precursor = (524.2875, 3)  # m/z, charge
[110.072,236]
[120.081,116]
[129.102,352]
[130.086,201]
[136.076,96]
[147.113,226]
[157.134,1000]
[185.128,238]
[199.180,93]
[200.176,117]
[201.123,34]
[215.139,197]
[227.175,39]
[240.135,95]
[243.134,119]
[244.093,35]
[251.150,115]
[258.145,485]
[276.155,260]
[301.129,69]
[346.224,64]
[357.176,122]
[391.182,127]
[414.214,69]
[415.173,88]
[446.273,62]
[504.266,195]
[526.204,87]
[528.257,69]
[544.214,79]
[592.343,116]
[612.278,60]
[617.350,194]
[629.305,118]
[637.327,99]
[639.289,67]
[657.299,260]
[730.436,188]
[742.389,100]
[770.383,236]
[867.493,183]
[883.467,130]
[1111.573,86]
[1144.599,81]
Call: ALLENYHLILDEK (0.99)
Calculated monoisotopic mass: 1569.8403 Da | Share of listed intensity explained: 75% | Bonds covered: 10 of 12 | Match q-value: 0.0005 | Source protein: Beta-glucuronidase (Gusb, P06760) | Location: 560-572 | Protein's organism: Rattus norvegicus | Observed mass: 1569.841 Da | Termini: one end was not made by the enzyme
Identified fragments:
m/z 110.072: imm(H)
m/z 129.102: y1-H2O
m/z 130.086: y1-NH3
m/z 136.076: imm(Y)
m/z 147.113: y1
m/z 157.134: a2
m/z 185.128: b2
m/z 199.180: int LL-CO
m/z 215.139: int LE-CO
m/z 227.175: int LL
m/z 243.134: int LE
m/z 244.093: int EN
m/z 251.150: int HL
m/z 258.145: y2-H2O
m/z 276.155: y2
m/z 301.129: int YH
m/z 357.176: int LEN
m/z 391.182: y3
m/z 414.214: int YHL
m/z 415.173: int NYH
m/z 504.266: y4
m/z 528.257: int NYHL
m/z 544.214: int ENYH
m/z 617.350: y5
m/z 637.327: y10^2
m/z 730.436: y6
m/z 867.493: y7
m/z 1144.599: y9

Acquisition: The origin of the sample is Rattus norvegicus. Sample conditions: method: nanoLC-MS/MS, data-dependent acquisition, label-free. Enzyme: trypsin.